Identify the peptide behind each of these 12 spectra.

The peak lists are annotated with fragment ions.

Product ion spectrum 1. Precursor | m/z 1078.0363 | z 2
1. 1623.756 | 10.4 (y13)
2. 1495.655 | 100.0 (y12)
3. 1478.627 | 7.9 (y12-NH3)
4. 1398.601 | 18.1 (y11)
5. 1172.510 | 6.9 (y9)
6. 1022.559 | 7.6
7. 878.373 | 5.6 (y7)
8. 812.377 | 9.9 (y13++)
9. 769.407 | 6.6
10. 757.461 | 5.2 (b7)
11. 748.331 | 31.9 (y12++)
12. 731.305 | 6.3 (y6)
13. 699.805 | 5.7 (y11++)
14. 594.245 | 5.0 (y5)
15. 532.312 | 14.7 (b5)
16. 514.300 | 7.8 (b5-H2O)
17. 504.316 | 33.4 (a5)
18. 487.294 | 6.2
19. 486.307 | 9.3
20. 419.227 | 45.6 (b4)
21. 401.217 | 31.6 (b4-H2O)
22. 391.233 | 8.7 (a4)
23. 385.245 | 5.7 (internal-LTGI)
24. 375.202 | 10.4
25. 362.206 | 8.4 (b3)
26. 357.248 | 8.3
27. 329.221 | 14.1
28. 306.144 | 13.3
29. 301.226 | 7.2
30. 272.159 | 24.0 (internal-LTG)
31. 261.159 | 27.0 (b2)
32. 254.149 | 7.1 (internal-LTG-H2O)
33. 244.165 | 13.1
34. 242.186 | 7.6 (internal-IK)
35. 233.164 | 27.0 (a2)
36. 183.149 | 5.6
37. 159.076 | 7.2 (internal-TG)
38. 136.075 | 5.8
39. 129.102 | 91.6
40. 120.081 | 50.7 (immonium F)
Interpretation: FLTGIKPPEFFFHC(+57.02)MAGR 99%
Elemental formula: C102H147N25O23S2; From protein: DNA-directed RNA polymerase I subunit RPA1 (POLR1A, O95602); Protein's organism: Homo sapiens

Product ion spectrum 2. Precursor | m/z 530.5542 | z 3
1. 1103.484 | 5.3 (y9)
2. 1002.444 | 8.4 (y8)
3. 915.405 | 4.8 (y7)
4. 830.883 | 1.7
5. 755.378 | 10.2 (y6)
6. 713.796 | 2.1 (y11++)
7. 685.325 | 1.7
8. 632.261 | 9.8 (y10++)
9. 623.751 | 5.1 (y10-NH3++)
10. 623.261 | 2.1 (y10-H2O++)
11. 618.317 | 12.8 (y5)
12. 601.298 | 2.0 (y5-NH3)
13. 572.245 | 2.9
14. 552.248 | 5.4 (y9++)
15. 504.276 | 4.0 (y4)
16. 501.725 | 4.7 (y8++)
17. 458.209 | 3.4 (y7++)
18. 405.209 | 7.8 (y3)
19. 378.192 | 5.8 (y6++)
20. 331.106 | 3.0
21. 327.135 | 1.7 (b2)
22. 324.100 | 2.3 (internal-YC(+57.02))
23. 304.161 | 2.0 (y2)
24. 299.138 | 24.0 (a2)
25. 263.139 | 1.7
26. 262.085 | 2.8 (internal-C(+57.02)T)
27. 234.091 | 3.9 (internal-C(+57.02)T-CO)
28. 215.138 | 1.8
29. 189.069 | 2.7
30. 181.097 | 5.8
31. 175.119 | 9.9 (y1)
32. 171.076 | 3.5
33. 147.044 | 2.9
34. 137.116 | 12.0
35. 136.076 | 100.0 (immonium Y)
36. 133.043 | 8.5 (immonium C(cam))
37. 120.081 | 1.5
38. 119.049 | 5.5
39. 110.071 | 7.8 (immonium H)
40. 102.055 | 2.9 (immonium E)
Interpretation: YYC(+57.02)TSC(+57.02)HNVTER 99%
Elemental formula: C65H96N20O23S2; From protein: TATA box-binding protein-associated factor RNA polymerase I subunit B (TAF1B, Q53T94); Protein's organism: Homo sapiens

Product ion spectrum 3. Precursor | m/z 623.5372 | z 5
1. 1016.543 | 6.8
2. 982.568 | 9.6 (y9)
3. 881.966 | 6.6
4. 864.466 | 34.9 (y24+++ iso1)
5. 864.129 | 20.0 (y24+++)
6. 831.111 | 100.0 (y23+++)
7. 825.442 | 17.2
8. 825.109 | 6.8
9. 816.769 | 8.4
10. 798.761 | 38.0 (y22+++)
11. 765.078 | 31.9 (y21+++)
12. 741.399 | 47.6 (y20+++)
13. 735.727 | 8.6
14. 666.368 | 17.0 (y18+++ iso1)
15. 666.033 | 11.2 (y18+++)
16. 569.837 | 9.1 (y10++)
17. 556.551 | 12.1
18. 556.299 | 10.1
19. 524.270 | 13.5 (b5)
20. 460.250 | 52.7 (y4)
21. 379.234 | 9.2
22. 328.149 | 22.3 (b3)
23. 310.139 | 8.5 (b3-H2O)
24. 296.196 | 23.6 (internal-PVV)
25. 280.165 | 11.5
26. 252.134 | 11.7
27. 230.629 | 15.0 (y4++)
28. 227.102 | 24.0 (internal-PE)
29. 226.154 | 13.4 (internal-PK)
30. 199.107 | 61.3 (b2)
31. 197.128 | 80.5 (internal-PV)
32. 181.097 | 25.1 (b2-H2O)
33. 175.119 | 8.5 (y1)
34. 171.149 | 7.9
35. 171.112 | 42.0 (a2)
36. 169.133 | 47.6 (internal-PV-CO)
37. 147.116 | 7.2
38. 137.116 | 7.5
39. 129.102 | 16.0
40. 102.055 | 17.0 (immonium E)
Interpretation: TPEPVVPTAPELRPSTSTDRPVTPKPTSR 90%
Elemental formula: C135H225N39O45; From protein: Mediator of DNA damage checkpoint protein 1 (MDC1, Q14676); Protein's organism: Homo sapiens

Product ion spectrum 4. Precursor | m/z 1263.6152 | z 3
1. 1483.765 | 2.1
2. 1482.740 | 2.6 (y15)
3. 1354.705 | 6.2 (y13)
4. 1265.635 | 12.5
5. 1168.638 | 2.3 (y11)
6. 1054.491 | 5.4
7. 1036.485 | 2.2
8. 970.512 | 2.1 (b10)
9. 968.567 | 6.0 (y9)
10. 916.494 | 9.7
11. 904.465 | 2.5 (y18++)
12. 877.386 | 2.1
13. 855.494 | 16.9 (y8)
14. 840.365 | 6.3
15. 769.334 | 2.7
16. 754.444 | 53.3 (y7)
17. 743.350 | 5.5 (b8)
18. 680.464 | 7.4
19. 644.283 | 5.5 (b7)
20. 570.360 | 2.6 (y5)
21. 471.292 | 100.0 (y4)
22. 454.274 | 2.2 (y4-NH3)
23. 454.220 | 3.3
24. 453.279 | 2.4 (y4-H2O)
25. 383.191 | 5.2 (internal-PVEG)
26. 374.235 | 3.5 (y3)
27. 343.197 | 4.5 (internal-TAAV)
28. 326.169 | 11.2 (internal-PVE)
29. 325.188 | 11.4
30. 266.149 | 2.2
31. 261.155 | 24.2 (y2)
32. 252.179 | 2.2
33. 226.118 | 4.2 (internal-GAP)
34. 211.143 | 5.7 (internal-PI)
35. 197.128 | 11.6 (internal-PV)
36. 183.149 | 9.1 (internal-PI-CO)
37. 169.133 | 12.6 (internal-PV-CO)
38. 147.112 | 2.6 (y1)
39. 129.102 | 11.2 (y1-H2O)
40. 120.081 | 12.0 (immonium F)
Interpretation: GDLDTAAVKVEFDEEFSGAPVEGAGEEALTPSVPINK 90%
Elemental formula: C166H258N40O61; From protein: DNA topoisomerase 2-beta (TOP2B, Q02880); Protein's organism: Homo sapiens

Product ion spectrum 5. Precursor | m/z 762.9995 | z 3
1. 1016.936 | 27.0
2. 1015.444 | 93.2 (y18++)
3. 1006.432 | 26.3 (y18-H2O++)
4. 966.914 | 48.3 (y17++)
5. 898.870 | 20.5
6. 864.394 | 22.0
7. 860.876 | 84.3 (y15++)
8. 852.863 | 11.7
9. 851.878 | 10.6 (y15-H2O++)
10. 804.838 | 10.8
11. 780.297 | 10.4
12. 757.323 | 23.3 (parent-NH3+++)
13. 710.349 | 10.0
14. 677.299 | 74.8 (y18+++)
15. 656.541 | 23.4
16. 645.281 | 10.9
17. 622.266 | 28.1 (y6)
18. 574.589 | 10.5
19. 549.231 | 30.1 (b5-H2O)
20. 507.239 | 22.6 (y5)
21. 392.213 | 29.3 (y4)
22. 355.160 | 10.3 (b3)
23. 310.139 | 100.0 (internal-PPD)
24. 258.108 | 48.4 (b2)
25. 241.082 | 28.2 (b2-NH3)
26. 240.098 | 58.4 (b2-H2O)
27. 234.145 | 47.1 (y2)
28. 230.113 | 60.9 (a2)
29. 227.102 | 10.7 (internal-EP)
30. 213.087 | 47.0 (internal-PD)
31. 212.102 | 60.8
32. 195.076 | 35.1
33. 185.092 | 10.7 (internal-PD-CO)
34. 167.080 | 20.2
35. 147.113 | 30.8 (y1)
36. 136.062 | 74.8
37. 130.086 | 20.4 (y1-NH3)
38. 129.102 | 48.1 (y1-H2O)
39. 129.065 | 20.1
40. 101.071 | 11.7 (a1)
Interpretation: QEPPDPEEDKEENKDDSASK 90%
Elemental formula: C92H143N25O43; From protein: Methyl-CpG-binding domain protein 1 (MBD1, Q9UIS9); Protein's organism: Homo sapiens

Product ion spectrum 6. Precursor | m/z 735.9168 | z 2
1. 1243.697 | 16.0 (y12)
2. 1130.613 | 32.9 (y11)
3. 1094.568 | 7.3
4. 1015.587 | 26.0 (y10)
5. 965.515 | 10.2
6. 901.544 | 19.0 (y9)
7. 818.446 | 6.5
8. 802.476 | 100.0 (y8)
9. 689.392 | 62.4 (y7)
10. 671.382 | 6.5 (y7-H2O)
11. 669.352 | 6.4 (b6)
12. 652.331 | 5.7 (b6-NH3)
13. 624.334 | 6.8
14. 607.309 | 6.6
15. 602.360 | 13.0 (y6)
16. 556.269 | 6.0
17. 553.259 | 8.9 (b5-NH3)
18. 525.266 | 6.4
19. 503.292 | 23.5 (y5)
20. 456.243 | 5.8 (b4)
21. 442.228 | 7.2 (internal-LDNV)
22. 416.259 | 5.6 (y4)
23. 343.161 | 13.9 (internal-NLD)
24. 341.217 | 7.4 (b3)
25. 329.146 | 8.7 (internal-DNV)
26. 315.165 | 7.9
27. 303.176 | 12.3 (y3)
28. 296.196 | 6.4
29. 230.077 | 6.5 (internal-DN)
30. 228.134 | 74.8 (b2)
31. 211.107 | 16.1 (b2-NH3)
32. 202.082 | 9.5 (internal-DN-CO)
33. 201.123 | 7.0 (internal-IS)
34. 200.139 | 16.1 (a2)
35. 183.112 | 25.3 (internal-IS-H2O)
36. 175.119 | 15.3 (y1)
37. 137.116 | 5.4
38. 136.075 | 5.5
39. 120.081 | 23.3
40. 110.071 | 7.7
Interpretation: LNLDNVISVSIGAR 99%
Elemental formula: C63H111N19O21; From protein: Probable ATP-dependent RNA helicase DDX52 (DDX52, Q9Y2R4); Protein's organism: Homo sapiens

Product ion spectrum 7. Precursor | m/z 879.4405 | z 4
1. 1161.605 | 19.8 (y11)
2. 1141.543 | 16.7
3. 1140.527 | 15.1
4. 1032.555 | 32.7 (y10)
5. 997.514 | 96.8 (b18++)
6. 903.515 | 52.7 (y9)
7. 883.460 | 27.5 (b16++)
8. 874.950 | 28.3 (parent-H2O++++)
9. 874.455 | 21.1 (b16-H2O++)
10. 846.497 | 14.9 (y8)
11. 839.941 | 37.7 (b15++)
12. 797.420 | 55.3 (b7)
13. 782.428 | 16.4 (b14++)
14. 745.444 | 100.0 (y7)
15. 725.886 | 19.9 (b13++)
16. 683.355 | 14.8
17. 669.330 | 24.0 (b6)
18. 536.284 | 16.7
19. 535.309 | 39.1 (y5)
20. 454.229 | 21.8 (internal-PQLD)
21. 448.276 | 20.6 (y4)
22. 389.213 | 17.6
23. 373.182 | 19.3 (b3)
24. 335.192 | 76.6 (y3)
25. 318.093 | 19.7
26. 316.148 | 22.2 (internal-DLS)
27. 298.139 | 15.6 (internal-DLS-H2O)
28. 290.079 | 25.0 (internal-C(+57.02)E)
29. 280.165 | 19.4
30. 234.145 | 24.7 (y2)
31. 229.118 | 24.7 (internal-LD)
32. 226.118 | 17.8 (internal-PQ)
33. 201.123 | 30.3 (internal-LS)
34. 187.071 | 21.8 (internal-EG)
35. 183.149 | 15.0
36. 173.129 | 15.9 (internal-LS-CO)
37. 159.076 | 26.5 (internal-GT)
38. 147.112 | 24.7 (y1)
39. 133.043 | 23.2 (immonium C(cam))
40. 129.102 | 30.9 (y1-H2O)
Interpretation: SREPQAKPQLDLSIDSLDLSC(+57.02)EEGTPLSITSK 90%
Elemental formula: C148H248N40O56S; From protein: Nuclear mitotic apparatus protein 1 (NUMA1, Q14980); Protein's organism: Homo sapiens

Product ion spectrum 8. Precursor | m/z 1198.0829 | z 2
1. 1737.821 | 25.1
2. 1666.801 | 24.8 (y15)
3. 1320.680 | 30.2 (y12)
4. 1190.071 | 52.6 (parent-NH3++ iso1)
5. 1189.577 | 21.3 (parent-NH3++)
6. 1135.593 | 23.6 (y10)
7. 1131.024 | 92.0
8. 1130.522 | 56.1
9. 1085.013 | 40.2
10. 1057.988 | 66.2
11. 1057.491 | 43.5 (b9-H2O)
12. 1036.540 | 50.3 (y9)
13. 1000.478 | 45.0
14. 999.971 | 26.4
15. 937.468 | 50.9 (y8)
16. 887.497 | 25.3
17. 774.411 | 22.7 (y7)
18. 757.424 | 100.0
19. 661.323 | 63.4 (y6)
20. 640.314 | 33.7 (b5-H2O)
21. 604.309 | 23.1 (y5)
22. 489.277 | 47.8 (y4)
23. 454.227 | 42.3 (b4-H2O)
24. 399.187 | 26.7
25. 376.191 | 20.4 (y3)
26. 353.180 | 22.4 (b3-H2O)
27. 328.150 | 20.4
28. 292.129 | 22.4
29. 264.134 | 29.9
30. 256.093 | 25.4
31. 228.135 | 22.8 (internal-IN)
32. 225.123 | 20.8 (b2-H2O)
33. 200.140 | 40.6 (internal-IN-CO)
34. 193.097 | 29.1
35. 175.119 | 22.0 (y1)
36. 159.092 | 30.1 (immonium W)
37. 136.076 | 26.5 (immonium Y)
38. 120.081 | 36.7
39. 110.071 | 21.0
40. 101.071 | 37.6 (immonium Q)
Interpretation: EIQTWASQMNAVVYLGDINSR 90%
Elemental formula: C104H163N29O34S; From protein: Chromodomain-helicase-DNA-binding protein 1 (CHD1, O14646); Protein's organism: Homo sapiens

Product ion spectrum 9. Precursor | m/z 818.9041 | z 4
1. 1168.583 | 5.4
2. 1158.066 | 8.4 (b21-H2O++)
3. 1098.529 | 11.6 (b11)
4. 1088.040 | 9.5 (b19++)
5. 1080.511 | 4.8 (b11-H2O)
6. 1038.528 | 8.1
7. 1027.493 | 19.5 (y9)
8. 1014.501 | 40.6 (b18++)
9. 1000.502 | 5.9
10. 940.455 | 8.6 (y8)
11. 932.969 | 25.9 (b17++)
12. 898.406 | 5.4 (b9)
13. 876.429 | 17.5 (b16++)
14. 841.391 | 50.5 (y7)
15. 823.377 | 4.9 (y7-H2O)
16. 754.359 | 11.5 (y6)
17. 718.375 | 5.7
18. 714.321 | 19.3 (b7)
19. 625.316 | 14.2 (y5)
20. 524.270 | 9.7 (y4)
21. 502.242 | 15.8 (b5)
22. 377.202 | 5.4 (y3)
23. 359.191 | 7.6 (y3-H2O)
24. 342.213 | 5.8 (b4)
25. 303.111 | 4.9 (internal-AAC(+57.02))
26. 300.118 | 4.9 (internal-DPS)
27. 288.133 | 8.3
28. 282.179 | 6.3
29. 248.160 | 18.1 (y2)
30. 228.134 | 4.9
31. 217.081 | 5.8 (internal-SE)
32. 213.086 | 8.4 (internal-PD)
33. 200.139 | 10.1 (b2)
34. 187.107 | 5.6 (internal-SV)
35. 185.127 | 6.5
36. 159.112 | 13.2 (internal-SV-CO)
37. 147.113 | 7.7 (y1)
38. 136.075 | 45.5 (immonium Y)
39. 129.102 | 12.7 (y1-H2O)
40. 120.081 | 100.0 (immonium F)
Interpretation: KAAAC(+57.02)PDPSLSVWRPDIYFASVSETFETK 99%
Elemental formula: C148H222N36O46S; From protein: DNA-directed RNA polymerase I subunit RPA1 (POLR1A, O95602); Protein's organism: Homo sapiens

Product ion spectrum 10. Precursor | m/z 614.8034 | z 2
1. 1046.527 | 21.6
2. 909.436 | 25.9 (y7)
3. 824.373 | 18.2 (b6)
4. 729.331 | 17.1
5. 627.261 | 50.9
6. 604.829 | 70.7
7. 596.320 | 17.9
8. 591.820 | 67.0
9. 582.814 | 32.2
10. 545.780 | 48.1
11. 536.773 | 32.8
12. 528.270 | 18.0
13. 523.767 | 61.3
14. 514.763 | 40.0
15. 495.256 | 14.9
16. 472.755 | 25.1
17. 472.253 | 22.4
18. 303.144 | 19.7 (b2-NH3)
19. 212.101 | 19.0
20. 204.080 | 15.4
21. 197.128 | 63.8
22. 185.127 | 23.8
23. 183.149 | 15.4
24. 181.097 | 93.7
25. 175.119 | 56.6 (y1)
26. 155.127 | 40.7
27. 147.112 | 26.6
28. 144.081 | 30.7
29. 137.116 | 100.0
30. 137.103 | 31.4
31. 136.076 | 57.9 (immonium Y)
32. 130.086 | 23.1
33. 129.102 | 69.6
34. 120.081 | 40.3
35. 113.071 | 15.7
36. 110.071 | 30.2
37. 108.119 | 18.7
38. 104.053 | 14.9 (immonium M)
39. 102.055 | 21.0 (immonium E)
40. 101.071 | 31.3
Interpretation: YREMMIVMR 90%
Elemental formula: C52H89N15O13S3; From protein: DNA repair protein RAD50 (RAD50, Q92878); Protein's organism: Homo sapiens

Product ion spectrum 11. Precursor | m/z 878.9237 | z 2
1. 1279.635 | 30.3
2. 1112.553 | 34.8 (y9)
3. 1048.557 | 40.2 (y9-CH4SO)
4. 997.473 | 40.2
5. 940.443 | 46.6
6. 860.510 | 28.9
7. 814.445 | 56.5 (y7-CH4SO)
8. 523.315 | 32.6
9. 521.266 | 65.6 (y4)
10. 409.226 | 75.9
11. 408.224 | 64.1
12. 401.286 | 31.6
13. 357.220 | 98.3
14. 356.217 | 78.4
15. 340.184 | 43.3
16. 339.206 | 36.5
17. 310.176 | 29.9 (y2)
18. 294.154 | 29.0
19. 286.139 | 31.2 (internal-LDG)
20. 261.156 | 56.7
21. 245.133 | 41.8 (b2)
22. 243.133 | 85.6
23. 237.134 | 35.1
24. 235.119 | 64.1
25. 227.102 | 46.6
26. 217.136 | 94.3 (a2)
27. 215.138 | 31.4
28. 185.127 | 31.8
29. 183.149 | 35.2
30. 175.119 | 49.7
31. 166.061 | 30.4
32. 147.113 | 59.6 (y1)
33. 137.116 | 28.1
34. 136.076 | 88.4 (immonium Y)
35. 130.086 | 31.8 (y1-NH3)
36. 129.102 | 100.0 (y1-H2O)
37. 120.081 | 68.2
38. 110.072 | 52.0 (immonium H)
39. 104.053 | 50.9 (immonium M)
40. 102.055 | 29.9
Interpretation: MLDGLDPHPM(+15.99)LPNYK 90%
Elemental formula: C78H121N19O23S2; From protein: DNA topoisomerase 2-beta (TOP2B, Q02880); Protein's organism: Homo sapiens

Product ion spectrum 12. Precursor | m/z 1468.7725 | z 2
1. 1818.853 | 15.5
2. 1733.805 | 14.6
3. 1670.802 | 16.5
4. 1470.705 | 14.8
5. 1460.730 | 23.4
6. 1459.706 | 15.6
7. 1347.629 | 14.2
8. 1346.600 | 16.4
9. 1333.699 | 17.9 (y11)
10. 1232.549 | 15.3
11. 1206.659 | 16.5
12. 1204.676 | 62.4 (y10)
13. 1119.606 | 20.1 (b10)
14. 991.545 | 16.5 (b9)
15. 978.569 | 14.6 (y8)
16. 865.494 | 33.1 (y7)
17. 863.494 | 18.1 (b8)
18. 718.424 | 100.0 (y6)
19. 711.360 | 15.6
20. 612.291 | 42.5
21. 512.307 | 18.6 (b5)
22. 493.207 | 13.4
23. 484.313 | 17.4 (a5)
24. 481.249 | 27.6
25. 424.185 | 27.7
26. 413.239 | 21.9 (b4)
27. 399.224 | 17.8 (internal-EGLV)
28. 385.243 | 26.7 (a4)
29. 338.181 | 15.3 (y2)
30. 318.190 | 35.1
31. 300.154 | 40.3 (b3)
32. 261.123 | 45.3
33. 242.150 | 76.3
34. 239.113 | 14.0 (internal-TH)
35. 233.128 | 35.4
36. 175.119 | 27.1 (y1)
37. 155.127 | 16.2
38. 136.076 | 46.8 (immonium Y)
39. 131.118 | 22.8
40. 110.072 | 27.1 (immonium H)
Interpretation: LEGLVLTHQQFSSYEPELFPGLIYR 90%
Elemental formula: C138H206N32O39

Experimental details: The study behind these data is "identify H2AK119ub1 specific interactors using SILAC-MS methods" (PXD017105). Biological source: Homo sapiens. Experimental condition: strain: HEK293T; material: nuclear extract pull-down; extract: mononucleosome pull-down, in-gel digest; bait: H2AK119ub1 mononucleosome and unmodified H2A mononucleosome mixed. Proteolysis was carried out with trypsin. The spectra come from Q Exactive, and fragmentation was by HCD.